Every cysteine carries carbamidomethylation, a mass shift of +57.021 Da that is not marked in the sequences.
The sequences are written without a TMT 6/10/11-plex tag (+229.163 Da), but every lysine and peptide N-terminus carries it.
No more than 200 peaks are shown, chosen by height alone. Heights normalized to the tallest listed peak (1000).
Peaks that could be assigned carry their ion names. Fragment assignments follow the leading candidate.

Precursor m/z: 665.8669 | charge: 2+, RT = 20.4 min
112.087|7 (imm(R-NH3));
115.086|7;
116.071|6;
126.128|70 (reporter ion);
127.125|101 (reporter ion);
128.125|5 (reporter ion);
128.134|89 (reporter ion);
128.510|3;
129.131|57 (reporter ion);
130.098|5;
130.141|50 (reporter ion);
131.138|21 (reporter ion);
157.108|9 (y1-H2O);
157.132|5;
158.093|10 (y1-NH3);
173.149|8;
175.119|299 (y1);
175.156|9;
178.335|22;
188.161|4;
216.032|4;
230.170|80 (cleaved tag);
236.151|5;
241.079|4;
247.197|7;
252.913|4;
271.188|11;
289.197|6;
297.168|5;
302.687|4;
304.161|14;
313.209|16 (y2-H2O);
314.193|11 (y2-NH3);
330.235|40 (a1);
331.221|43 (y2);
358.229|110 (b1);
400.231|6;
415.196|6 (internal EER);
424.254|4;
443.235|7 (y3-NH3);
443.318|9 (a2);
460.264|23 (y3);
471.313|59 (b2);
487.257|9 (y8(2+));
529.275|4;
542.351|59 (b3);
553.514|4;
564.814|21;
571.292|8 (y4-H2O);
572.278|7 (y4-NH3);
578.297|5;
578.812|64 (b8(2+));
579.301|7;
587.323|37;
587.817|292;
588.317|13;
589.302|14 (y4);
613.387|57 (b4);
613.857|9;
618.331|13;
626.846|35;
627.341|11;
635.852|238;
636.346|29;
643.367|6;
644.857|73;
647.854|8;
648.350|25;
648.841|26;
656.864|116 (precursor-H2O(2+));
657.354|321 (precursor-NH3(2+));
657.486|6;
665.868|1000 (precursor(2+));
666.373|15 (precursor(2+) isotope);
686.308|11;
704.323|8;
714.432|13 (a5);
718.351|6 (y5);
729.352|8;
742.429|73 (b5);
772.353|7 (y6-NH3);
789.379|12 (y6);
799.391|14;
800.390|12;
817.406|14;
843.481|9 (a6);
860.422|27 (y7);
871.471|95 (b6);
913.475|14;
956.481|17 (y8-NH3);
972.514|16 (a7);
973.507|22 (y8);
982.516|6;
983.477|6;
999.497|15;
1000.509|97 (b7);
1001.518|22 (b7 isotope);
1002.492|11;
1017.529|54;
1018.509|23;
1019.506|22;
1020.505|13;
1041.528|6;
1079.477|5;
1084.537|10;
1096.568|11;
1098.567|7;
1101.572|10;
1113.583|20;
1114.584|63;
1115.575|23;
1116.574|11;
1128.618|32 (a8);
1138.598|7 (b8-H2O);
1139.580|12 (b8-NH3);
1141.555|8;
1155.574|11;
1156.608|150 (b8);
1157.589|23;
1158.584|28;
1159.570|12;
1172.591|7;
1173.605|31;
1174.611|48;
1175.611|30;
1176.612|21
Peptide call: QLAAEEERR, confident
Formula: C52[13C]4H96N17[15N]O19
Theoretical neutral mass: 1329.7204 Da
Share of listed intensity explained: 68%
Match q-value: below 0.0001

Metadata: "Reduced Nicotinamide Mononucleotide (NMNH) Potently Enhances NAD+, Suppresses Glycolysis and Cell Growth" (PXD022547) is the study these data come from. The sample was obtained from Homo sapiens. Sample details: material: cultured cells. Proteins were proteolysed with trypsin. The instrument was Orbitrap Fusion Lumos, and the fragmentation method was HCD.